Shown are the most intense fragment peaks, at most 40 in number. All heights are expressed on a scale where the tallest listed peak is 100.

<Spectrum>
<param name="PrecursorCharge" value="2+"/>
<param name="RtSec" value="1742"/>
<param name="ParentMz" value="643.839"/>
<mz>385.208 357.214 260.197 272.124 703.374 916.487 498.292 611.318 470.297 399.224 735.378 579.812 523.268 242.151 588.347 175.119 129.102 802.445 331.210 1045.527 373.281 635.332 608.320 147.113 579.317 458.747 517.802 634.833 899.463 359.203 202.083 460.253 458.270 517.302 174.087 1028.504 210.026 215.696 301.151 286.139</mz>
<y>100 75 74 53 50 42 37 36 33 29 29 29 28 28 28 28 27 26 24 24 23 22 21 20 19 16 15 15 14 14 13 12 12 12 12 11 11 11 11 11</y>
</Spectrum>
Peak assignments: 175.119 (y1), 331.210 (y3), 460.253 (y4), 588.347 (y5), 703.374 (y6), 802.445 (y7), 916.487 (y8), 458.747 (y8++), 1045.527 (y9), 523.268 (y9++), 579.812 (y10++), 608.320 (y11++), 242.151 (b3), 899.463 (y8-NH3), 1028.504 (y9-NH3), 634.833 (precursor-H2O++), 635.332 (precursor-NH3++), 286.139 (int(EGV))
Match: AGLENVDKEGVR
ID confidence: high, 99%
Modifications: none
Monoisotopic mass: 1285.6626 Da
Intensity explained: 39%
Backbone bonds with an ion: 10 of 11
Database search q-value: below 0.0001
Neutral mass: 1285.663 Da

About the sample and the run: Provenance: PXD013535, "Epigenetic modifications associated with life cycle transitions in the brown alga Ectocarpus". Sample from Ectocarpus siliculosus. Proteolytic enzyme: trypsin. Spectra from Q Exactive HF-X, fragmentation method HCD.